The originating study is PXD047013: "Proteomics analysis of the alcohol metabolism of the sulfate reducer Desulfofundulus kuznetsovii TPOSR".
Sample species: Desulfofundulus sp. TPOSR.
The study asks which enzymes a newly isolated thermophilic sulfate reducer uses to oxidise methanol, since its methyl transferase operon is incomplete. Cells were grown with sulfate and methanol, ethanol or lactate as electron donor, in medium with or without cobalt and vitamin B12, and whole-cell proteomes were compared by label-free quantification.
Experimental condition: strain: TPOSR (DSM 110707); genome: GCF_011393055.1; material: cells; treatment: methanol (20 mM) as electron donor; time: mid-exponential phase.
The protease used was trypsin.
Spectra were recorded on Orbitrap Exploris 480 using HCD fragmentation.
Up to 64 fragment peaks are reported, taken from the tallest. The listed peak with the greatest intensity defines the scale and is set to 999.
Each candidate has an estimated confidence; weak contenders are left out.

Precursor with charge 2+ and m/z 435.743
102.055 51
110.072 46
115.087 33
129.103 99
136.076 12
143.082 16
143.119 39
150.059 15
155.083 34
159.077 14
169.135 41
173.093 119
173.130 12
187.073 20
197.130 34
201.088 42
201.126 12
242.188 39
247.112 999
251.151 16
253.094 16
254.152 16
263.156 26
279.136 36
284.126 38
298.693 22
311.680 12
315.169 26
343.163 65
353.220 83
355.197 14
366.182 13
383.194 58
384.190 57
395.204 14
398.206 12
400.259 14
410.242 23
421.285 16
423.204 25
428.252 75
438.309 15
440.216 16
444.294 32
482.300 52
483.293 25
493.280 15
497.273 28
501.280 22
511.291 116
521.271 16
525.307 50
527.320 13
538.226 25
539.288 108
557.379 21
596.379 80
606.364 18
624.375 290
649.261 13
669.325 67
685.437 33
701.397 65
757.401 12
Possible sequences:
1. IKGEPVPM [confident, 99%]
Theoretical neutral mass: 869.4681 Da | Bond coverage: 6 of 7 | Protein match: Septum site-determining protein MinD (minD, A0A6N7IN31) | Position in protein: 237-244 | Measured neutral mass: 869.471 Da | Specificity: one end was not made by the enzyme
Ions assigned:
102.055 immonium E
150.059 y1
159.077 internal GE-CO
169.135 internal PV-CO
187.073 internal GE
197.130 internal PV
242.188 b2
247.112 y2
254.152 b5-H2O^2
263.156 b5^2
284.126 internal GEP
315.169 internal KGE
383.194 internal GEPV
400.259 a4
410.242 b4-H2O
428.252 b4
525.307 b5
596.379 a6
606.364 b6-H2O
624.375 b6
757.401 y7